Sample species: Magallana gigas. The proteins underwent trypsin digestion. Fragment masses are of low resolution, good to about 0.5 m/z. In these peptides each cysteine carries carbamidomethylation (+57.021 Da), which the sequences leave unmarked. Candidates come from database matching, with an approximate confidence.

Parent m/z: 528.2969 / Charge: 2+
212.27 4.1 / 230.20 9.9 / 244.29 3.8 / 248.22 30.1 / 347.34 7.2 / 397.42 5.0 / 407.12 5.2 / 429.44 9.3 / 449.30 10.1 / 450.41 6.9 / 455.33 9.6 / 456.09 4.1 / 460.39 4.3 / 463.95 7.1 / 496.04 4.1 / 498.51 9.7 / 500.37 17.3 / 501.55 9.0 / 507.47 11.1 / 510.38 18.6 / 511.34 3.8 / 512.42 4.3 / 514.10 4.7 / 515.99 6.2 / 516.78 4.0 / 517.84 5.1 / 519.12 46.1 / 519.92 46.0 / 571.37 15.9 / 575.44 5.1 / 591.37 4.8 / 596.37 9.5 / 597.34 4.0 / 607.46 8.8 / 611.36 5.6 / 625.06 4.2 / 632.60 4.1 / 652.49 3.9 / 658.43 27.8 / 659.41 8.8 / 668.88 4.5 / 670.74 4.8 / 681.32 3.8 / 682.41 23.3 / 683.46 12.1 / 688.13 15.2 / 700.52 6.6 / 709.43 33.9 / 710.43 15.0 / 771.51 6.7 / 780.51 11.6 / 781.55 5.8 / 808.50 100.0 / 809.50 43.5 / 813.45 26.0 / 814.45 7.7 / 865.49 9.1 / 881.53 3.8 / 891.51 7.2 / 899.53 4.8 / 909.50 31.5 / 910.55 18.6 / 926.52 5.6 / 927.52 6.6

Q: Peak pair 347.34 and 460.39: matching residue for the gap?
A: Observed difference: 113.05. Matching residue: leucine or isoleucine (L/I). Residue mass: 113.08.

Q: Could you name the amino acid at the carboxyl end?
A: That is lysine (K).

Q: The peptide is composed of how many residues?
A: 8 residues long.

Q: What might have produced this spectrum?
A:
  RYEFLVTK, 0.99

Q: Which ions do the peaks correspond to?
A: 808.50 -> b6+, 519.12 -> prec-H2O++, 809.50 -> b6+ M+1, 709.43 -> b5+, 909.50 -> b7+, 248.22 -> y2+, 910.55 -> b7+ M+1, 710.43 -> b5+ M+1, 780.51 -> a6+, 449.30 -> b3+, 230.20 -> y2-H2O+, 455.33 -> b7++, 596.37 -> b4+, 607.46 -> y5+, 891.51 -> b7-H2O+, 347.34 -> y3+, 899.53 -> y7+, 460.39 -> y4+, 597.34 -> b4+ M+1